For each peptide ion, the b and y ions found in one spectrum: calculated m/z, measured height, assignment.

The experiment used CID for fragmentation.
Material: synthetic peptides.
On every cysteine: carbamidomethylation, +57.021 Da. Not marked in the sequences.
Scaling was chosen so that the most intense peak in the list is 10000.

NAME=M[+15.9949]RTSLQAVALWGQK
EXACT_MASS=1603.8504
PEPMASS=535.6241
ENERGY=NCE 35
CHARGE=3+
peak | mz | Relative | Annotation
--- | --- | --- | ---
1 | 166.6001 | 15 | y3++
2 | 203.0994 | 73 | b3++
3 | 275.1714 | 319 | y2+
4 | 303.1574 | 516 | b5++
5 | 304.1438 | 75 | b2+
6 | 316.1818 | 237 | y5++
7 | 332.1928 | 3093 | y3+
8 | 351.7003 | 822 | y6++
9 | 367.1867 | 2323 | b6++
10 | 401.2345 | 1609 | y7++
11 | 402.7053 | 4905 | b7++
12 | 405.1915 | 182 | b3+
13 | 436.7531 | 660 | y8++
14 | 452.2395 | 7256 | b8++
15 | 487.7580 | 10000 | b9++
16 | 492.2235 | 1384 | b4+
17 | 518.2722 | 5894 | y4+
18 | 544.3000 | 2532 | b10++
19 | 557.3244 | 68 | y10++
20 | 605.3076 | 1246 | b5+
21 | 631.3562 | 3545 | y5+
22 | 637.3397 | 5186 | b11++
23 | 651.3643 | 235 | y12++
24 | 665.8505 | 1234 | b12++
25 | 702.3933 | 6357 | y6+
26 | 729.4148 | 362 | y13++
27 | 729.8798 | 4519 | b13++
28 | 733.3661 | 1683 | b6+
29 | 801.4617 | 1493 | y7+
30 | 804.4033 | 2100 | b7+
31 | 872.4988 | 1007 | y8+
32 | 903.4717 | 338 | b8+
33 | 974.5088 | 364 | b9+
34 | 1000.5574 | 93 | y9+
35 | 1087.5929 | 241 | b10+

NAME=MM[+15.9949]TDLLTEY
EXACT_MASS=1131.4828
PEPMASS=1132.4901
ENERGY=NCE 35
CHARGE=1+
peak | mz | Relative | Annotation
--- | --- | --- | ---
1 | 380.1308 | 155 | b3+
2 | 412.1714 | 130 | y3+
3 | 495.1578 | 880 | b4+
4 | 525.2555 | 112 | y4+
5 | 608.2418 | 1254 | b5+
6 | 638.3396 | 242 | y5+
7 | 721.3259 | 4265 | b6+
8 | 753.3665 | 115 | y6+
9 | 822.3736 | 2708 | b7+
10 | 854.4142 | 429 | y7+
11 | 951.4162 | 10000 | b8+
12 | 1001.4496 | 147 | y8+

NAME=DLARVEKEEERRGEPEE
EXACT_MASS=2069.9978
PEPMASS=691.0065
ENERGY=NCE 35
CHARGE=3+
peak | mz | Relative | Annotation
--- | --- | --- | ---
1 | 229.1183 | 319 | b2+
2 | 277.1030 | 186 | y2+
3 | 278.1661 | 65 | b5++
4 | 300.1554 | 213 | b3+
5 | 374.1558 | 2983 | y3+
6 | 406.7349 | 129 | b7++
7 | 436.7147 | 10000 | y7++
8 | 456.2565 | 976 | b4+
9 | 471.2562 | 375 | b8++
10 | 501.2360 | 5730 | y8++
11 | 503.1984 | 199 | y4+
12 | 535.7775 | 261 | b9++
13 | 555.3250 | 1356 | b5+
14 | 565.7573 | 4037 | y9++
15 | 600.2988 | 418 | b10++
16 | 630.2786 | 1204 | y10++
17 | 678.3493 | 494 | b11++
18 | 684.3675 | 1123 | b6+
19 | 694.3260 | 1141 | y11++
20 | 716.3210 | 612 | y6+
21 | 756.3999 | 1088 | b12++
22 | 758.8474 | 530 | y12++
23 | 784.9106 | 1424 | b13++
24 | 808.3815 | 3072 | y13++
25 | 812.4625 | 1329 | b7+
26 | 849.4319 | 3404 | b14++
27 | 872.4221 | 408 | y7+
28 | 886.4321 | 202 | y14++
29 | 897.9583 | 291 | b15++
30 | 921.9507 | 138 | y15++
31 | 941.5051 | 2272 | b8+
32 | 962.4796 | 211 | b16++
33 | 978.4927 | 68 | y16++
34 | 1001.4647 | 118 | y8+
35 | 1070.5476 | 3263 | b9+
36 | 1130.5072 | 56 | y9+
37 | 1199.5902 | 2202 | b10+
38 | 1259.5498 | 15 | y10+
39 | 1355.6914 | 70 | b11+
40 | 1387.6448 | 6 | y11+
41 | 1516.6874 | 5 | y12+

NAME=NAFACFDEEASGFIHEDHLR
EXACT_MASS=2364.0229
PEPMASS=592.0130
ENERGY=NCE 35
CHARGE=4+
peak | mz | Relative | Annotation
--- | --- | --- | ---
1 | 175.1190 | 173 | y1+
2 | 186.0873 | 909 | b2+
3 | 213.1346 | 50 | y3++
4 | 223.7820 | 36 | y5+++
5 | 269.4683 | 39 | y6+++
6 | 270.6481 | 128 | y4++
7 | 288.2030 | 417 | y2+
8 | 307.1630 | 233 | y7+++
9 | 333.1557 | 2446 | b3+
10 | 335.1694 | 138 | y5++
11 | 356.1858 | 369 | y8+++
12 | 375.1930 | 266 | y9+++
13 | 403.6988 | 284 | y6++
14 | 404.1928 | 1782 | b4+
15 | 404.2036 | 1782 | y10+++
16 | 425.2619 | 308 | y3+
17 | 427.8827 | 947 | y11+++
18 | 460.2408 | 668 | y7++
19 | 470.8969 | 206 | y12+++
20 | 513.9111 | 220 | y13+++
21 | 533.7751 | 867 | y8++
22 | 540.2889 | 582 | y4+
23 | 552.2534 | 1212 | y14+++
24 | 562.2858 | 5215 | y9++
25 | 564.2235 | 4360 | b5+
26 | 601.2762 | 400 | y15+++
27 | 605.8018 | 7866 | y10++
28 | 641.3204 | 10000 | y11++
29 | 654.6198 | 1660 | y16+++
30 | 669.3315 | 292 | y5+
31 | 693.2830 | 375 | b18+++
32 | 705.8417 | 4165 | y12++
33 | 711.2919 | 1246 | b6+
34 | 751.0006 | 856 | y19+++
35 | 770.3630 | 3093 | y13++
36 | 806.3904 | 163 | y6+
37 | 826.3188 | 950 | b7+
38 | 827.8764 | 1558 | y14++
39 | 848.8566 | 50 | b15++
40 | 901.4106 | 1523 | y15++
41 | 913.3779 | 83 | b16++
42 | 919.4744 | 33 | y7+
43 | 955.3615 | 861 | b8+
44 | 970.8914 | 46 | b17++
45 | 981.4260 | 692 | y16++
46 | 1039.4209 | 19 | b18++
47 | 1066.5428 | 153 | y8+
48 | 1084.4041 | 1020 | b9+
49 | 1155.4412 | 144 | b10+
50 | 1210.5963 | 14 | y10+
51 | 1281.6334 | 23 | y11+
52 | 1446.5631 | 13 | b13+

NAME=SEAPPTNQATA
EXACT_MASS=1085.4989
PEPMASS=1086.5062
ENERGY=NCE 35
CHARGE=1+
peak | mz | Relative | Annotation
--- | --- | --- | ---
1 | 482.2245 | 9 | b5+
2 | 504.2412 | 53 | y5+
3 | 583.2722 | 55 | b6+
4 | 605.2889 | 7 | y6+
5 | 697.3151 | 537 | b7+
6 | 702.3417 | 174 | y7+
7 | 799.3945 | 10000 | y8+
8 | 825.3737 | 1163 | b8+
9 | 870.4316 | 2371 | y9+
10 | 896.4108 | 1726 | b9+
11 | 997.4585 | 1646 | b10+
12 | 999.4742 | 6 | y10+